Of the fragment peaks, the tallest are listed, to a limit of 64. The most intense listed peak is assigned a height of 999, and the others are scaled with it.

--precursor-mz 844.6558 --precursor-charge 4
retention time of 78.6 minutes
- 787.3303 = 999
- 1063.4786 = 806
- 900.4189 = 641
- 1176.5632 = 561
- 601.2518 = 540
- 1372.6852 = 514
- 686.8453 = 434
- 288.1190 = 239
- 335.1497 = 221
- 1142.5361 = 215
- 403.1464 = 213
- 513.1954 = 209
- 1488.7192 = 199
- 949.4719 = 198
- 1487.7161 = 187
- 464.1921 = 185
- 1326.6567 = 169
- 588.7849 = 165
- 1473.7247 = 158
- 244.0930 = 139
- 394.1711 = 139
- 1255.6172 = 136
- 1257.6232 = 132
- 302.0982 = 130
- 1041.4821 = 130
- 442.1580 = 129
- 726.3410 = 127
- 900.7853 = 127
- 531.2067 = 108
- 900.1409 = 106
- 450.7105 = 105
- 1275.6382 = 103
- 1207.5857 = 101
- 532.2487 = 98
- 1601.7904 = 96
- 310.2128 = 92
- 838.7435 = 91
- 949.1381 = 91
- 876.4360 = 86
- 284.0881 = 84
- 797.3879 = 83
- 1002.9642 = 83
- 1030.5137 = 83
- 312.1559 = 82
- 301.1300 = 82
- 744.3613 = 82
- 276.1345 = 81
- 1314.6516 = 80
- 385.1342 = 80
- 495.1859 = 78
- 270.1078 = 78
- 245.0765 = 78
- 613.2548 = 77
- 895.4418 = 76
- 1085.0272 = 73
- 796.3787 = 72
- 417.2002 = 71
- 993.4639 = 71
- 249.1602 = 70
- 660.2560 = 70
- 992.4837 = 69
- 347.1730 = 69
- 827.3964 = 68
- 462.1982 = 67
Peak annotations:
y2: 335.1497
y3: 464.1921
y4: 601.2518
y4²⁺: 301.1300
y5: 787.3303
y5²⁺: 394.1711
y6: 900.4189
y6²⁺: 450.7105
y7: 1063.4786
y7²⁺: 532.2487
y8: 1176.5632
y8²⁺: 588.7849
y9: 1275.6382
y10: 1372.6852
y10²⁺: 686.8453
y11: 1487.7161
y11²⁺: 744.3613
y21³⁺: 838.7435
y22³⁺: 876.4360
y24³⁺: 949.1381
b3: 288.1190
b4: 403.1464
b6: 531.2067
b3-H2O: 270.1078
b4-H2O: 385.1342
b5-H2O: 442.1580
b6-H2O: 513.1954
b20-H2O²⁺: 993.4639
DGA internal: 244.0930
ED internal: 245.0765
GAF internal: 276.1345
GED-H2O internal: 284.0881
GED internal: 302.0982
PVL internal: 310.2128
DPV internal: 312.1559
GAFA internal: 347.1730
TSID internal: 417.2002
y24³⁺+i: 949.4719
y11+i: 1488.7192
Peptide call: TGEDGAFALTGSTHELTSIDPVLYIWHEC(+57.02)R
Certainty: confident
Mods: carbamidomethylation on C29 | Formula: C149H223N39O49S | Cleavages seen: 15 of 29 | Neutral mass: 3374.594 Da | Stretches of unproven order: T1-E3, G5-A6, F7-A8, T10-I19, C29-R30

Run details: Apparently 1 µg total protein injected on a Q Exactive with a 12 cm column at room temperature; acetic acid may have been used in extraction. Protease: trypsin. Precursors were fragmented using HCD.